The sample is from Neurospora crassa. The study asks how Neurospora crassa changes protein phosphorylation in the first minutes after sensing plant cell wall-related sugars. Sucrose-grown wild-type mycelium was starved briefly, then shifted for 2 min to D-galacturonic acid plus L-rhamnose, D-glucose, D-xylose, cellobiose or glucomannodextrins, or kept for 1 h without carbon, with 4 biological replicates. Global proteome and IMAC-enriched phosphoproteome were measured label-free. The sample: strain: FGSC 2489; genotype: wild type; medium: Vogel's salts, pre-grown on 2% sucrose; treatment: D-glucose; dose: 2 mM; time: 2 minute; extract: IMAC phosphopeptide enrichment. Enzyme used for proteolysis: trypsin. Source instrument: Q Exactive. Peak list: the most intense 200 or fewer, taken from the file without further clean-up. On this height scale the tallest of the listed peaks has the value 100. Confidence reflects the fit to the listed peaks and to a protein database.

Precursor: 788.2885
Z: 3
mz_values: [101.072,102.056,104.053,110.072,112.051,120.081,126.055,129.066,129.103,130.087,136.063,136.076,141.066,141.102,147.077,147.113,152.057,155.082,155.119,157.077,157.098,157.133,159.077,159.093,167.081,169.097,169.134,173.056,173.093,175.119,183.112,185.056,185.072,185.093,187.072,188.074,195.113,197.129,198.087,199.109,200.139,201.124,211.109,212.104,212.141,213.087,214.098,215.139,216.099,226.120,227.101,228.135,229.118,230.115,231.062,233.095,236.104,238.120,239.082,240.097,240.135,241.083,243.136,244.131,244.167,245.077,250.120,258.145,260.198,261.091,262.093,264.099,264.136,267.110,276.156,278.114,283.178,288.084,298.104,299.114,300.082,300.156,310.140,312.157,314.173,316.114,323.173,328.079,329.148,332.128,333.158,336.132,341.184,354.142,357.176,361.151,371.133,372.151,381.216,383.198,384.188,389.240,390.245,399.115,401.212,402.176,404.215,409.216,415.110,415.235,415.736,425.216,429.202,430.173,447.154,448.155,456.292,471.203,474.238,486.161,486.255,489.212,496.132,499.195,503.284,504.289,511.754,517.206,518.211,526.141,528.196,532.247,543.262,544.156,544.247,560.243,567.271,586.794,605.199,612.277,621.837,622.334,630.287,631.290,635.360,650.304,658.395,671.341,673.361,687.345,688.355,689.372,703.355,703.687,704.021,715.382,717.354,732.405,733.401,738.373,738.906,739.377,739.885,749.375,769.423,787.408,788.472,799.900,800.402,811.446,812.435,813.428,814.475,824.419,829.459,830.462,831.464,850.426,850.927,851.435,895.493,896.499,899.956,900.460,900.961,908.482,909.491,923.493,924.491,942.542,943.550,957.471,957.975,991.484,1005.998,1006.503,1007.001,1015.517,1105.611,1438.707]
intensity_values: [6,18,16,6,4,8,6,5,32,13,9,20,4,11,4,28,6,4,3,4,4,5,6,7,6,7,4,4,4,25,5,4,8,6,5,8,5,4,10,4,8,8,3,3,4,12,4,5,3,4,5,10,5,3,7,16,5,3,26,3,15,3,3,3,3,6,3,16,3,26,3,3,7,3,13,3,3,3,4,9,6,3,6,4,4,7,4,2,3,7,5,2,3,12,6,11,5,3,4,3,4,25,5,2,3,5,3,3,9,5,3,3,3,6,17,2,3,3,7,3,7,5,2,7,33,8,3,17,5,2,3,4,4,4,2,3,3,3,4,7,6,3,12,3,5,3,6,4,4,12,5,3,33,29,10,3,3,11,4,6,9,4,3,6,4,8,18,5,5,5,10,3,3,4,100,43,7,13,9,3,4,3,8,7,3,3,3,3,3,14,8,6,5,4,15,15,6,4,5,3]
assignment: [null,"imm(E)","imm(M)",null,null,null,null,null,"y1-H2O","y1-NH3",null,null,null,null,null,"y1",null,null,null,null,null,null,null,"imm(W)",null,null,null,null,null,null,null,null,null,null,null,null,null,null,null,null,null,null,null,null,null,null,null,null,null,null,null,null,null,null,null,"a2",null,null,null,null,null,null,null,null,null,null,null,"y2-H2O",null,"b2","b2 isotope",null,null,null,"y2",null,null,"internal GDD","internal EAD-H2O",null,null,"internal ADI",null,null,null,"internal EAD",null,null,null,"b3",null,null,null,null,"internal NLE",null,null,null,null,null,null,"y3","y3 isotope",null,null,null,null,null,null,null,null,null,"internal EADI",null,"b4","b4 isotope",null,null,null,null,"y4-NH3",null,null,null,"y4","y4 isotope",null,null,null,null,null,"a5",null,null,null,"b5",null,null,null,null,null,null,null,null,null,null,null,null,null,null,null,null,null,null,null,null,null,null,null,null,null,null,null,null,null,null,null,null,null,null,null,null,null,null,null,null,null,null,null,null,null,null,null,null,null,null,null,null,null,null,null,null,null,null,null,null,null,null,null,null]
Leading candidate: MEADIDS[Phospho]DDEGDDDAWNLEK
ID confidence: 0.90
PTMs: phosphorylation on S7; Chemical formula: C92H136N23O46PS; Theoretical neutral mass: 2361.8468 Da; Matched intensity: 22%; Bond coverage: 8 of 19; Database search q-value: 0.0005; Protein match: Zinc finger containing protein (NCU01795, Q1K552); Position in protein: 293-312; Species: Neurospora crassa; Neutral mass: 2361.844 Da